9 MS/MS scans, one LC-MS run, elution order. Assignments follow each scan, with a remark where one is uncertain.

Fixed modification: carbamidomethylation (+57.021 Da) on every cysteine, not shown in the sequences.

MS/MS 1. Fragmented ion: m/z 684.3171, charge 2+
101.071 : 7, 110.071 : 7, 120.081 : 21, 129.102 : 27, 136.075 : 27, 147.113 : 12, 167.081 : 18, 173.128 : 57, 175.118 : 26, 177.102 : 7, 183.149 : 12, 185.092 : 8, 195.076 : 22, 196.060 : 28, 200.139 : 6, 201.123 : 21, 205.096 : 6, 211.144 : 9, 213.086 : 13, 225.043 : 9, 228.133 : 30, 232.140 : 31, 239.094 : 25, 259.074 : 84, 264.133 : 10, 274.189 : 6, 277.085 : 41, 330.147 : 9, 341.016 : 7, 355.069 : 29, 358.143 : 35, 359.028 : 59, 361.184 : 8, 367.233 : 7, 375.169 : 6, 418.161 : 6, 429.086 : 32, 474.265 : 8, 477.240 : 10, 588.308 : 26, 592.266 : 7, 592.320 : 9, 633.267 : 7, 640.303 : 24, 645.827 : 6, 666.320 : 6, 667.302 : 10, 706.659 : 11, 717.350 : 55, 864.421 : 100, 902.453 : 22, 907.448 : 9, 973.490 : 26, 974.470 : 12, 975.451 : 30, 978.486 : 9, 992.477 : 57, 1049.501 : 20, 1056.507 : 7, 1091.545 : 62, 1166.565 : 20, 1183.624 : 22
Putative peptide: no reliable match
Precursor neutral mass: 1366.620 Da

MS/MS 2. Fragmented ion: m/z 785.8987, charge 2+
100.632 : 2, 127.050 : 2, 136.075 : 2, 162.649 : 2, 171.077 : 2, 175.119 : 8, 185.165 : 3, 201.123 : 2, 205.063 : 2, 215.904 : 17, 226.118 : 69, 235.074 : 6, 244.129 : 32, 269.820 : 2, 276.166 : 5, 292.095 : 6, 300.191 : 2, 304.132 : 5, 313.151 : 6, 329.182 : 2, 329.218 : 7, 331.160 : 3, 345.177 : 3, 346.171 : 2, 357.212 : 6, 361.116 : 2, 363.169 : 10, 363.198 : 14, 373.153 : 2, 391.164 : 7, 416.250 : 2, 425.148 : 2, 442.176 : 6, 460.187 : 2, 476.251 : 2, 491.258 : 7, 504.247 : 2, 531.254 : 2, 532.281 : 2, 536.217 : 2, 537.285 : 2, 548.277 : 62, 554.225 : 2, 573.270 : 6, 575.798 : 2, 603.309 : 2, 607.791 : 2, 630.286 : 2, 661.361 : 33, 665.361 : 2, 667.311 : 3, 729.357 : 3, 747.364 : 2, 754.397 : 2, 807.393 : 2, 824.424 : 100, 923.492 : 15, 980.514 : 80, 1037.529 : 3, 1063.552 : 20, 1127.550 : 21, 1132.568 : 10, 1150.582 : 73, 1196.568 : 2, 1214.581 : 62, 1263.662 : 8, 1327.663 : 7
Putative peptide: GSVISM(ox)GVYIGQSTR (0.99)
Mods: oxidation on M6 | Cleavages seen: 12 of 14 | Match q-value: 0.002 | Precursor neutral mass: 1569.783 Da | Residues the ladder does not order: G1-V3
Fragment annotation: 175.119 -> y1+, 276.166 -> y2+, 363.198 -> y3+, 491.258 -> y4+, 548.277 -> y5+, 661.361 -> y6+, 824.424 -> y7+, 923.492 -> y8+, 980.514 -> y9+, 1127.550 -> y10+, 1214.581 -> y11+, 607.791 -> y11++, 1327.663 -> y12+, 244.129 -> b3+, 357.212 -> b4+, 747.364 -> b8+, 346.171 -> y3-NH3+, 531.254 -> y5-NH3+, 807.393 -> y7-NH3+, 1063.552 -> y10-CH4SO+, 1150.582 -> y11-CH4SO+, 1196.568 -> y11-H2O+, 575.798 -> y11-CH4SO++, 1263.662 -> y12-CH4SO+, 127.050 -> b2-H2O+, 226.118 -> b3-H2O+, 573.270 -> b6-H2O+, 630.286 -> b7-H2O+, 729.357 -> b8-H2O+, 329.218 -> a4+, 201.123 -> internal IS, 205.063 -> internal M(ox)G, 235.074 -> internal SM(ox), 292.095 -> internal SM(ox)G, 300.191 -> internal SVI, 304.132 -> internal M(ox)GV, 391.164 -> internal SM(ox)GV, 136.075 -> imm(Y)

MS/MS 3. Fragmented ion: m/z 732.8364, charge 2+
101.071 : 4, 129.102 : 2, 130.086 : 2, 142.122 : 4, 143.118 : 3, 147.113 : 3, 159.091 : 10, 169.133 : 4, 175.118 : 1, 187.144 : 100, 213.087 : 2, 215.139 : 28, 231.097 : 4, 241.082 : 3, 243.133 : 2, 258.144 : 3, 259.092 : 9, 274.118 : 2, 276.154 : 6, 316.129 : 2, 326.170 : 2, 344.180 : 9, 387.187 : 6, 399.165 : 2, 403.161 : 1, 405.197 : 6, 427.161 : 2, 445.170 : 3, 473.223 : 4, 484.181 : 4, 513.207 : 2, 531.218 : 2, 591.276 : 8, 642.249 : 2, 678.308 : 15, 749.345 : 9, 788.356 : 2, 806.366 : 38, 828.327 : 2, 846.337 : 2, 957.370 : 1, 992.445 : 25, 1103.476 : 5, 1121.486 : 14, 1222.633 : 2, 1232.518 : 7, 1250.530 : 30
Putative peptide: TIEQ(deam)WGASWEEK (0.99)
Mods: deamidation on Q4 | Cleavages seen: 10 of 11 | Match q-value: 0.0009 | Precursor neutral mass: 1463.658 Da | Residues the ladder does not order: T1-I2
Fragment annotation: 147.113 -> y1+, 276.154 -> y2+, 405.197 -> y3+, 591.276 -> y4+, 678.308 -> y5+, 749.345 -> y6+, 806.366 -> y7+, 992.445 -> y8+, 1121.486 -> y9+, 1250.530 -> y10+, 215.139 -> b2+, 344.180 -> b3+, 473.223 -> b4+, 129.102 -> y1-H2O+, 130.086 -> y1-NH3+, 258.144 -> y2-H2O+, 387.187 -> y3-H2O+, 788.356 -> y7-H2O+, 1103.476 -> y9-H2O+, 1232.518 -> y10-H2O+, 326.170 -> b3-H2O+, 187.144 -> a2+, 231.097 -> internal EQ(deam)-CO, 241.082 -> internal EQ(deam)-H2O, 243.133 -> internal IE, 259.092 -> internal EQ(deam), 274.118 -> internal SW, 316.129 -> internal Q(deam)W, 403.161 -> internal SWE, 427.161 -> internal EQ(deam)W-H2O, 445.170 -> internal EQ(deam)W, 159.091 -> imm(W)

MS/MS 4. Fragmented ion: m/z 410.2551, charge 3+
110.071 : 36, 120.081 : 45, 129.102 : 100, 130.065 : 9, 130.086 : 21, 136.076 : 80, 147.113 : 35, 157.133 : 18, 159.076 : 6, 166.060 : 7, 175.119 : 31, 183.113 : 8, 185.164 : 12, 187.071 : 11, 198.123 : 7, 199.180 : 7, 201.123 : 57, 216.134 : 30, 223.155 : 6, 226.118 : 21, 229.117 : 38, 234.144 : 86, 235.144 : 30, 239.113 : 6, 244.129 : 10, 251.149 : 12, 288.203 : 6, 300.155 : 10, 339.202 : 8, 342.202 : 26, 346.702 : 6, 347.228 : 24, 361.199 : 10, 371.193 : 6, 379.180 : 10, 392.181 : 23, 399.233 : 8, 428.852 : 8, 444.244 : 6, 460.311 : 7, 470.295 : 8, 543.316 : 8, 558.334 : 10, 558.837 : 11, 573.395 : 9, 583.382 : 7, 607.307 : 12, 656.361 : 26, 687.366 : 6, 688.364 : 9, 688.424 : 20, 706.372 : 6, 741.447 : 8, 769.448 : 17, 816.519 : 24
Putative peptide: unknown
Precursor neutral mass: 1227.743 Da

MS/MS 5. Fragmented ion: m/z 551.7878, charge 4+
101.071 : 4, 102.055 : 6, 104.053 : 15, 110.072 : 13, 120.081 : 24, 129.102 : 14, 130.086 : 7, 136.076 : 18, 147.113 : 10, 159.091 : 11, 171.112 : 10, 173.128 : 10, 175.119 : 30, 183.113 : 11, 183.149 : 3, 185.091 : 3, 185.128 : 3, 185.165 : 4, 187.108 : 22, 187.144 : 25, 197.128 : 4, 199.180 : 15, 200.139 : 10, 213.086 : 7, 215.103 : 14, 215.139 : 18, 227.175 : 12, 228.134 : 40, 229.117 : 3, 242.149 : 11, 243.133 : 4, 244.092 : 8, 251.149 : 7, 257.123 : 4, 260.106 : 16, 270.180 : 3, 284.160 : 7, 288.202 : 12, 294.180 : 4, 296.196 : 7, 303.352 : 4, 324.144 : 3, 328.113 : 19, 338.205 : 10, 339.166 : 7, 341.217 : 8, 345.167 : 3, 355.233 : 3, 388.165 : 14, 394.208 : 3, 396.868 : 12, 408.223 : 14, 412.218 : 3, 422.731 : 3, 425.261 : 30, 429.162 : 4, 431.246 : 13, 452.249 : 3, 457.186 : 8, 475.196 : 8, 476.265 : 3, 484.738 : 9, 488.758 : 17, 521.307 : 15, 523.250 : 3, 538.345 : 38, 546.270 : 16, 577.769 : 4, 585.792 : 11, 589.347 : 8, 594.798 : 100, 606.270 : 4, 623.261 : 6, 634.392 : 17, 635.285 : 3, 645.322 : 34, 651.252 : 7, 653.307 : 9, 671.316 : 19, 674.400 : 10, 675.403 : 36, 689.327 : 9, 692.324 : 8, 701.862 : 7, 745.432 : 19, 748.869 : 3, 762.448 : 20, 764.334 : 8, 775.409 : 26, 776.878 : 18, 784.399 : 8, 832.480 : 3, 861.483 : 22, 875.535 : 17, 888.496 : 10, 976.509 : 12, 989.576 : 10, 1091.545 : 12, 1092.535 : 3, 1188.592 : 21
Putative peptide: GISNSLTITQPDDWHLHLR selected as M+1 (0.98)
Mods: none | Cleavages seen: 10 of 18 | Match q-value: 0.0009 | Precursor neutral mass: 2203.122 Da (M+1 peak) | Residues the ladder does not order: G1-I2, S3-Q10
Fragment annotation: 175.119 -> y1+, 288.202 -> y2+, 425.261 -> y3+, 538.345 -> y4+, 675.403 -> y5+, 338.205 -> y5++, 861.483 -> y6+, 431.246 -> y6++, 976.509 -> y7+, 488.758 -> y7++, 1091.545 -> y8+, 546.270 -> y8++, 1188.592 -> y9+, 594.798 -> y9++, 396.868 -> y9+++, 171.112 -> b2+, 422.731 -> y6-NH3++, 585.792 -> y9-H2O++, 328.113 -> internal PDD, 651.252 -> internal PDDWH, 764.334 -> internal PDDWHL, 101.071 -> imm(Q), 110.072 -> imm(H), 159.091 -> imm(W)

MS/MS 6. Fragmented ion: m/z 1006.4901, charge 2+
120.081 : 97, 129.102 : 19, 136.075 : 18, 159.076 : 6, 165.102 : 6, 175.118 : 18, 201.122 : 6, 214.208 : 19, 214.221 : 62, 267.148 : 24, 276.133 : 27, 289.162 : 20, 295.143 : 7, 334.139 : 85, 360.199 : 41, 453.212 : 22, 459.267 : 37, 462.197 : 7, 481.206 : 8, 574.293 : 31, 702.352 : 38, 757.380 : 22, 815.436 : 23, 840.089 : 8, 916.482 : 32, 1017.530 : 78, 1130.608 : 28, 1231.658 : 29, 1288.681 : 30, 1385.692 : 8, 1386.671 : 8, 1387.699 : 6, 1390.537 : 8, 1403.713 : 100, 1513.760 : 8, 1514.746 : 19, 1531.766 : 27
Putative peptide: ADFFQN(deam)GTITTLQDVANR (0.90)
Mods: deamidation on N6 | Cleavages seen: 15 of 17 | Precursor neutral mass: 2010.966 Da | Residues the ladder does not order: A1-F3
Fragment annotation: 175.118 -> y1+, 289.162 -> y2+, 360.199 -> y3+, 459.267 -> y4+, 574.293 -> y5+, 702.352 -> y6+, 815.436 -> y7+, 916.482 -> y8+, 1017.530 -> y9+, 1130.608 -> y10+, 1231.658 -> y11+, 1288.681 -> y12+, 1403.713 -> y13+, 1531.766 -> y14+, 334.139 -> b3+, 481.206 -> b4+, 1385.692 -> y13-H2O+, 1386.671 -> y13-NH3+, 1513.760 -> y14-H2O+, 1514.746 -> y14-NH3+, 757.380 -> y14-H2O++, 159.076 -> a2+, 453.212 -> a4+, 267.148 -> internal FF-CO, 276.133 -> internal FQ, 295.143 -> internal FF, 120.081 -> imm(F)

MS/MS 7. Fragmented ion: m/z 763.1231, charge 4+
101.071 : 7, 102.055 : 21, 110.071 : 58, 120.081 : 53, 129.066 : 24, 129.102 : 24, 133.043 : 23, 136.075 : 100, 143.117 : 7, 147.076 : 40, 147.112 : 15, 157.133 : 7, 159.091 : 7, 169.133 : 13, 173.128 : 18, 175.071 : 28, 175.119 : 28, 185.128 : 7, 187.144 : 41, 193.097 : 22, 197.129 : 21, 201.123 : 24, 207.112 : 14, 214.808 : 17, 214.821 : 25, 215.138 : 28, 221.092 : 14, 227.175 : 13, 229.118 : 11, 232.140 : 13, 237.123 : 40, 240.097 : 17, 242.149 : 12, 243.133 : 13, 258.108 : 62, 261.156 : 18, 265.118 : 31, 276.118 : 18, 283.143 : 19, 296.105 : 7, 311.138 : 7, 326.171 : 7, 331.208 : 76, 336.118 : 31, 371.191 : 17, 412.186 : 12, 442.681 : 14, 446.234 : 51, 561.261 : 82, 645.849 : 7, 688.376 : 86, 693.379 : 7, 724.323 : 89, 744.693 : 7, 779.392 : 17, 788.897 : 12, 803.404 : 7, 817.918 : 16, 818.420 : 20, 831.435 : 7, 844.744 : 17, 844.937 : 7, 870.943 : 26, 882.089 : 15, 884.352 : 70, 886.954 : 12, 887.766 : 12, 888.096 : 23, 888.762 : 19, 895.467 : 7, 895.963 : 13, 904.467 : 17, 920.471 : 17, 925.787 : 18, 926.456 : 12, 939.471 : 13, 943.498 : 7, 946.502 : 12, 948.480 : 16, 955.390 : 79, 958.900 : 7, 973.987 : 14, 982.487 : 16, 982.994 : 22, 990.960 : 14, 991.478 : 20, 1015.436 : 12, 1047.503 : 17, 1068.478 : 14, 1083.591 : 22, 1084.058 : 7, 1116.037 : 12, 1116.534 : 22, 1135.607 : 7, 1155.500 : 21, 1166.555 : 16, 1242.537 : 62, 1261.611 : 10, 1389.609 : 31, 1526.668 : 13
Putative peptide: GSTLESLTHLNVLEYFSSIACYDDVGR selected as M+3 (0.98)
Mods: only the fixed ones | Cleavages seen: 13 of 26 | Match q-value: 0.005 | Precursor neutral mass: 3048.463 Da (M+3 peak) | Residues the ladder does not order: G1-H9, L10-Y15
Fragment annotation: 175.119 -> y1+, 232.140 -> y2+, 331.208 -> y3+, 446.234 -> y4+, 561.261 -> y5+, 724.323 -> y6+, 884.352 -> y7+, 442.681 -> y7++, 955.390 -> y8+, 1068.478 -> y9+, 1155.500 -> y10+, 1242.537 -> y11+, 1389.609 -> y12+, 926.456 -> b9+, 102.055 -> imm(E), 110.071 -> imm(H), 120.081 -> imm(F), 133.043 -> imm(C(cam)), 136.075 -> imm(Y)

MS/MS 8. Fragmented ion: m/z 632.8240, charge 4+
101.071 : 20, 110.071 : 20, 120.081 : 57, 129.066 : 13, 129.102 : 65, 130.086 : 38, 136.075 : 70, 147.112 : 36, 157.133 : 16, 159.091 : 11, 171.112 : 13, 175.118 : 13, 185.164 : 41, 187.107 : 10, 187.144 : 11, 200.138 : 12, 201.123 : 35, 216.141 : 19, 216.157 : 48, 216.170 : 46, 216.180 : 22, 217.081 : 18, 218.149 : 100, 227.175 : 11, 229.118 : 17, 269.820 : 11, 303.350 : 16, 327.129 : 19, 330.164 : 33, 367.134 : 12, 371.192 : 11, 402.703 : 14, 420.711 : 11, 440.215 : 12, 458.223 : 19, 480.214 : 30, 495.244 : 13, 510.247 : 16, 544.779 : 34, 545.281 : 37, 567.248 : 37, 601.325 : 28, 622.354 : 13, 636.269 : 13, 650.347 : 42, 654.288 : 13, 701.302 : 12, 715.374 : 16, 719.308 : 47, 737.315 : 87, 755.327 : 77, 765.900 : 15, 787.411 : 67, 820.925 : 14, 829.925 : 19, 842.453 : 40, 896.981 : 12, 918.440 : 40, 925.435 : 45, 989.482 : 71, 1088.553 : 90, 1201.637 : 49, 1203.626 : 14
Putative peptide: N(deam)GGHLSSTLGATDIIVAMHAVFDAK selected as M+2 (0.90)
Mods: deamidation on N1 | Cleavages seen: 17 of 24 | Precursor neutral mass: 2527.267 Da (M+2 peak) | Residues the ladder does not order: N1-H4, D13-I14, A20-D23
Fragment annotation: 147.112 -> y1+, 218.149 -> y2+, 650.347 -> y6+, 787.411 -> y7+, 918.440 -> y8+, 989.482 -> y9+, 495.244 -> y9++, 1088.553 -> y10+, 544.779 -> y10++, 1201.637 -> y11+, 601.325 -> y11++, 715.374 -> y13++, 765.900 -> y14++, 829.925 -> y16++, 367.134 -> b4+, 480.214 -> b5+, 567.248 -> b6+, 654.288 -> b7+, 755.327 -> b8+, 925.435 -> b10+, 129.102 -> y1-H2O+, 130.086 -> y1-NH3+, 200.138 -> y2-H2O+, 201.123 -> y2-NH3+, 820.925 -> y16-H2O++, 636.269 -> b7-H2O+, 737.315 -> b8-H2O+, 101.071 -> internal GA-CO, 129.066 -> internal GA, 171.112 -> internal LG, 217.081 -> internal TD, 227.175 -> internal II, 229.118 -> internal DI, 330.164 -> internal TDI, 110.071 -> imm(H), 120.081 -> imm(F), 545.281 -> y10++ M+1

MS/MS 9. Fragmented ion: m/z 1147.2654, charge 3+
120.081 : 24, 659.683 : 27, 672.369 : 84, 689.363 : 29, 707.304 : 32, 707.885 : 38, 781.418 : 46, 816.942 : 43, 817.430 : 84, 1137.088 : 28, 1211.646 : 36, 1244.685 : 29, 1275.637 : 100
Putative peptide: FPIGISFPAGSGLVAFAAVTGAMPLTM(ox)PESVMVR selected as M+2 (0.55)
Precursor neutral mass: 3438.774 Da (M+2 peak)
Fragment annotation: 817.430 -> y7+, 1275.637 -> y11+, 1244.685 -> b13+, 1211.646 -> y11-CH4SO+, 120.081 -> imm(F)

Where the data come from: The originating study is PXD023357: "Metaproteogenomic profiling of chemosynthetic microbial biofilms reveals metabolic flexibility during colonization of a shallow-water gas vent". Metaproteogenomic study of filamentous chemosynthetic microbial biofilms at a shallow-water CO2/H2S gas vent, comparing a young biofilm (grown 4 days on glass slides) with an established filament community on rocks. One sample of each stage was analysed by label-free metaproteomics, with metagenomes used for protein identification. The sample: organism: microbial mat metagenome (Epsilon- and Gammaproteobacteria); material: filamentous microbial biofilm; setting: shallow-water marine gas vent, about 3 m depth; extract: total protein, Laemmli buffer and urea, in-gel trypsin digest; method: label-free nanoLC-MS/MS, C18, Q Exactive HF, data-dependent acquisition. For digestion, trypsin was used.